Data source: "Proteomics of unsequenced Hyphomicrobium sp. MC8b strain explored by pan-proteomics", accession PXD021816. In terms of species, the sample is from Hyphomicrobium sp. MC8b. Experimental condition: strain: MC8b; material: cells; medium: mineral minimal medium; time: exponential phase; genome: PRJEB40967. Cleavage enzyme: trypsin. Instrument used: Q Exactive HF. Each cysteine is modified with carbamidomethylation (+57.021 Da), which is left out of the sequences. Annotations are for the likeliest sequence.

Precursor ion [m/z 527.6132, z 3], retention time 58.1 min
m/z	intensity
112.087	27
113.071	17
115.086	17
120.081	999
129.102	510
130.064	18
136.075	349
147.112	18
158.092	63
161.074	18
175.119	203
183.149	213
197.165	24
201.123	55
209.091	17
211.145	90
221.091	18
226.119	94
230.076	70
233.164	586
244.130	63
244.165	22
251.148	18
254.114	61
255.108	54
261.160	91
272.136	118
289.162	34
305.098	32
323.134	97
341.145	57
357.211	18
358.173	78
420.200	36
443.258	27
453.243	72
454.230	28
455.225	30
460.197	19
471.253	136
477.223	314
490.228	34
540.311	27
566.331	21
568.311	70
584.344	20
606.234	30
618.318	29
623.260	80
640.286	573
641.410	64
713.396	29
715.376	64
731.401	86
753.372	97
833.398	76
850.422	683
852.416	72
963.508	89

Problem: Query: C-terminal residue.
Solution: Arginine (R).

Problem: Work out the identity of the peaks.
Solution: y1 175.119, y2 289.162, y3 420.200, y4 477.223, y5 640.286, y6 753.372, y7 850.422, y8 963.508, b2 261.160, b4 490.228, b5 618.318, b6 731.401, y1-17 158.092, y2-17 272.136, y4-17 460.197, y5-17 623.260, y7-17 833.398, b3-17 358.173, b6-18 713.396, a2 233.164, internal-IP-28 183.149, internal-IP 211.145, internal-YG 221.091, internal-ND 230.076, internal-DK 244.130, internal-DKI 357.211, internal-INDK 471.253, Imm-R-17 112.087, Imm-F 120.081, Imm-Y 136.075

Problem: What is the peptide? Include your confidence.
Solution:
  FINDKIPIYGMNR (confidence 0.99)

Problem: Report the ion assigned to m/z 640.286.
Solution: m/z: 640.286 | Ion: y5 | Description: the last 5 residues (YGMNR), charge 1+

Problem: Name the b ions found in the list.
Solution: b2, b4, b5 and b6.